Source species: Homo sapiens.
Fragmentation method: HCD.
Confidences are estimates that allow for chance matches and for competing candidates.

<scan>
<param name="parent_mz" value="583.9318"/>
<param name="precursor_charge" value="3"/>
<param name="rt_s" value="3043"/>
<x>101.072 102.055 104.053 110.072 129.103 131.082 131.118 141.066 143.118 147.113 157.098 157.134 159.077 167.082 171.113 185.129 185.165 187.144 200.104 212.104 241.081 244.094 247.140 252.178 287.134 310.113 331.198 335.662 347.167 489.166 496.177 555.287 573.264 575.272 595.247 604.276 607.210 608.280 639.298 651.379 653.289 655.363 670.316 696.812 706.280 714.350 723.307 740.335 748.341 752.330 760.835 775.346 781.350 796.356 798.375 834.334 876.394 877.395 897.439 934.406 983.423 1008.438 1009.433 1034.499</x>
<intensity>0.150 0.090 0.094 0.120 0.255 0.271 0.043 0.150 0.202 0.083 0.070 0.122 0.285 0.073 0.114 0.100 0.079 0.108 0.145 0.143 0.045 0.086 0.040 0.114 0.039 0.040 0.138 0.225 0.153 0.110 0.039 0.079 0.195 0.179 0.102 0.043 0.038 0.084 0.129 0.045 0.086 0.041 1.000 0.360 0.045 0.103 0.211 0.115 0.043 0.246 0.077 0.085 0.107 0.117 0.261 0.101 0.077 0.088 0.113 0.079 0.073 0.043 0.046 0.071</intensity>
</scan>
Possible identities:
1) ASAQDAGDHVQPPEGRD | 99%
PTMs: none | Formula: C70H108N24O29 | Monoisotopic mass: 1748.7714 Da | Explained intensity: 60% | Taxon: Homo sapiens | Precursor neutral mass: 1748.774 Da | Stretches of unproven order: A1-S2, A6-G7, P13-E14, G15-D17
What each peak is: immonium Q 101.072; immonium E 102.055; immonium H 110.072; a2 131.082; b2-H2O 141.066; b2 159.077; internal AQ 200.104; b3-H2O 212.104; internal QD 244.094; y5++ 287.134; internal GDH 310.113; y6++ 335.662; y3 347.167; y5 573.264; y10++ 575.272; y12++ 639.298; y6-NH3 653.289; y6 670.316; y13++ 696.812; y14-NH3++ 752.330; y14++ 760.835; y7-NH3 781.350; y15++ 796.356; y7 798.375; y8 897.439; b10-H2O 934.406; y9 1034.499